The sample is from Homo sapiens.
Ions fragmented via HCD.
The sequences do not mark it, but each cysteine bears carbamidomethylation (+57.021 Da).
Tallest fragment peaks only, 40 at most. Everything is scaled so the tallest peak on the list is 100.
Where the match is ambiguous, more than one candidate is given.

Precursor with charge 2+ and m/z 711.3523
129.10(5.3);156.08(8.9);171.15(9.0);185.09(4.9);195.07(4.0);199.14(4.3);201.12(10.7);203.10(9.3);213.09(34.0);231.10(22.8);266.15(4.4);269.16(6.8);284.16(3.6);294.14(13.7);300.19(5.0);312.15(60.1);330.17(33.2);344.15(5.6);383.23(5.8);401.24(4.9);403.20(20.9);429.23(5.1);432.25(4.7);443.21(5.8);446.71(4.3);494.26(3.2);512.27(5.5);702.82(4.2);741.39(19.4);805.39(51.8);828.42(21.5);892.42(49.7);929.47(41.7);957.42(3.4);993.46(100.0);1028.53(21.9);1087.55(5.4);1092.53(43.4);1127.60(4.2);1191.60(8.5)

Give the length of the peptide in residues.
Length: 13 residues.

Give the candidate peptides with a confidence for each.
ETVVTSPM(+15.99)EGTVR
ID confidence: 0.99
Could also be: none in contention

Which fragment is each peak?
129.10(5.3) n/a;156.08(8.9) n/a;171.15(9.0) internal VV-CO;185.09(4.9) internal SP;195.07(4.0) n/a;199.14(4.3) internal VV;201.12(10.7) internal TV;203.10(9.3) a2;213.09(34.0) b2-H2O;231.10(22.8) b2;266.15(4.4) n/a;269.16(6.8) n/a;284.16(3.6) n/a;294.14(13.7) n/a;300.19(5.0) internal TVV;312.15(60.1) b3-H2O;330.17(33.2) b3;344.15(5.6) n/a;383.23(5.8) n/a;401.24(4.9) a4;403.20(20.9) y7 2+;429.23(5.1) b4;432.25(4.7) y4;443.21(5.8) n/a;446.71(4.3) y8 2+;494.26(3.2) n/a;512.27(5.5) b5-H2O;702.82(4.2) n/a;741.39(19.4) y7-CH4SO;805.39(51.8) y7;828.42(21.5) y8-CH4SO;892.42(49.7) y8;929.47(41.7) y9-CH4SO;957.42(3.4) n/a;993.46(100.0) y9;1028.53(21.9) y10-CH4SO;1087.55(5.4) n/a;1092.53(43.4) y10;1127.60(4.2) y11-CH4SO;1191.60(8.5) y11

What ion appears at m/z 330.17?
Assignment for m/z 330.17: b3, i.e. the first 3 residues (ETV), charge 1+.

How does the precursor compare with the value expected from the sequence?
The deviation from the calculated m/z of 711.3507 is +2.3 ppm.

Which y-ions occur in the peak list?
y4, y7, y8, y9, y10 and y11.